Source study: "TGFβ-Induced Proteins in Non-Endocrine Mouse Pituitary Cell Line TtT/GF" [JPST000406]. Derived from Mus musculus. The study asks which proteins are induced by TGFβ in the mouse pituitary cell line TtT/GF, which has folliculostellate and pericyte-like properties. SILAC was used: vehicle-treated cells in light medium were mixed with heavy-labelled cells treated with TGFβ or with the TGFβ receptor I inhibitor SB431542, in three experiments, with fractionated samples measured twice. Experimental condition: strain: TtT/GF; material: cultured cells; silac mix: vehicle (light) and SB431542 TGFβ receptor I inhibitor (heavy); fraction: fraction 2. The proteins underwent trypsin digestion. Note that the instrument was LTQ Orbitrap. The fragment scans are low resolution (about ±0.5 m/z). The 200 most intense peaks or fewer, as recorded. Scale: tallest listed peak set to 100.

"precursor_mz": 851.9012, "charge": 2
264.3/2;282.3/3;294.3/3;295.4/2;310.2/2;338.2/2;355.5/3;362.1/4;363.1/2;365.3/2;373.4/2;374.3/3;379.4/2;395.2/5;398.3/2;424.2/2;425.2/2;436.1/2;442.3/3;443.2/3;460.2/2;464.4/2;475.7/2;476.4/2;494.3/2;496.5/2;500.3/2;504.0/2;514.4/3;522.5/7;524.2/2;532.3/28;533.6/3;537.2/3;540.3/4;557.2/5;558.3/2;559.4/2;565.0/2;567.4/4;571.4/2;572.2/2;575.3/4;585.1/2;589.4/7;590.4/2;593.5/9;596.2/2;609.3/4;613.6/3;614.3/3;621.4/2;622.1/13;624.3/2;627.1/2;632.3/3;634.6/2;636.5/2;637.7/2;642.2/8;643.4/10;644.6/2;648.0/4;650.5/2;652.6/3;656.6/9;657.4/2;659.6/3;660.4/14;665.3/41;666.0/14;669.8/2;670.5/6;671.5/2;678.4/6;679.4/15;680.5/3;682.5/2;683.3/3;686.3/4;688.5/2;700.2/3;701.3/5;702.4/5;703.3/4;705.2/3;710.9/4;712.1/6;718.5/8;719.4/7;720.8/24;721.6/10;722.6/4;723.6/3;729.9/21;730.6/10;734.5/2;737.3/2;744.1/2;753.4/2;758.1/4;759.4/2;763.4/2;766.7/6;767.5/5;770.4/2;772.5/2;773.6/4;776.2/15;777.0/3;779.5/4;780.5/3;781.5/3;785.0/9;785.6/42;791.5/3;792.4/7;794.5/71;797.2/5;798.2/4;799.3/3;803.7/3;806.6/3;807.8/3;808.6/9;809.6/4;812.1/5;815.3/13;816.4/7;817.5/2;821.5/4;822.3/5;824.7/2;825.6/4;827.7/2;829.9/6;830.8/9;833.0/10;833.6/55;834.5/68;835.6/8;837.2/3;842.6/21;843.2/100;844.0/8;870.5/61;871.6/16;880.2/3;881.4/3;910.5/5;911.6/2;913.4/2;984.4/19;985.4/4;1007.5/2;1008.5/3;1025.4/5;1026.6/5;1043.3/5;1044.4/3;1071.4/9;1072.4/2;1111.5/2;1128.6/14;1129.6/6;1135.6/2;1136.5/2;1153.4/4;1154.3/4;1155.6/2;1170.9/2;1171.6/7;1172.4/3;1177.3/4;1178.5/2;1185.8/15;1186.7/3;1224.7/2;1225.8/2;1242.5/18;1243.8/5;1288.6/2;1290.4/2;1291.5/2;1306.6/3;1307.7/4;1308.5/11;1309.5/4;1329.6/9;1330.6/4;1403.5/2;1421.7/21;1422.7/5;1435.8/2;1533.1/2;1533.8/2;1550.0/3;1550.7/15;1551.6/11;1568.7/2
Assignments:
395.2	y3 +LEK[Label:13C(6)]
532.3	y4 +H
660.4	y5 +Q
870.5	y7 +PL
984.4	y8 +N
1128.6	y10 +GS
1185.8	y11 +G
593.5	y11++
1242.5	y12 +G
622.1	y12++
1329.6	y13 +S
665.3	y13++
729.9	y14++ +E
794.5	y15++ +E
632.3	b7
1308.5	b13
1421.7	b14 +L
1550.7	b15 +E
643.4	y5-NH3
656.6	y13-H2O++
720.8	y14-H2O++
785.6	y15-H2O++
557.2	b6-H2O
614.3	b7-H2O
701.3	b8-H2O
815.3	b9-H2O
1025.4	b11-H2O
1153.4	b12-H2O
843.2	precursor-H2O++
558.3	b6-H2O isotope
644.6	y5-NH3 isotope
816.4	b9-H2O isotope
871.6	y7 isotope
985.4	y8 isotope
1129.6	y10 isotope
1186.7	y11 isotope
1309.5	b13 isotope
1330.6	y13 isotope
1422.7	b14 isotope
1551.6	b15 isotope
Likeliest peptide: DEESGGGSNPLQHLEK[Label:13C(6)]
Confidence in the match: 99%
Next best: none found
Formula: C63[13C]6H109N21O29; Calculated monoisotopic mass: 1701.7901 Da; Mass error: -1.3 ppm; Share of listed intensity explained: 48%; Backbone bonds with an ion: 14 of 15; Protein's organism: Mus musculus; Observed mass: 1701.788 Da; Stretches of unproven order: P10-L11